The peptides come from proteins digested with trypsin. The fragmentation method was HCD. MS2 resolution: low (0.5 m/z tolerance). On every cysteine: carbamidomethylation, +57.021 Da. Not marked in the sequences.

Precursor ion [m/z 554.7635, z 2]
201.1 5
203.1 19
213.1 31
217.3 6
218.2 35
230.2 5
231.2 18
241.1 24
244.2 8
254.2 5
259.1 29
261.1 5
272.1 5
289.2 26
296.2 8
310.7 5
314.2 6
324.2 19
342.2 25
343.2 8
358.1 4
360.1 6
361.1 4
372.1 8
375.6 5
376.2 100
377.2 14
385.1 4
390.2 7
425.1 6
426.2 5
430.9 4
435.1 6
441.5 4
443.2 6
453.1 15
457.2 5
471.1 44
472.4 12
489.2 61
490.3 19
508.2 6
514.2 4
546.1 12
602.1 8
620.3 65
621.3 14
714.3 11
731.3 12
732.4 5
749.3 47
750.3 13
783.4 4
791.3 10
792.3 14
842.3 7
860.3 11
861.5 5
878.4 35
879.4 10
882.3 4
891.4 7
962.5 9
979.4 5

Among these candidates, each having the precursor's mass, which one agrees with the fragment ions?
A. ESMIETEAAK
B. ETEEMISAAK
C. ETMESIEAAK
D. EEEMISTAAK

Option B: ETEEMISAAK.

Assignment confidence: secure, 99%
Fragment ions:
  218.2 y2 +AK
  289.2 y3 +A
  376.2 y4 +S
  749.3 y7 +EMI
  878.4 y8 +E
  979.4 y9 +T
  231.2 b2 +ET
  360.1 b3 +E
  891.4 b8
  962.5 b9 +A
  201.1 y2-17
  272.1 y3-17
  472.4 y5-17
  213.1 b2-18
  342.2 b3-18
  471.1 b4-18
  203.1 a2
  489.2 y5 or b4
  620.3 y6 or b5
  546.1 prec-18(2+)
  377.2 y4 isotope
  750.3 y7 isotope
  879.4 y8 isotope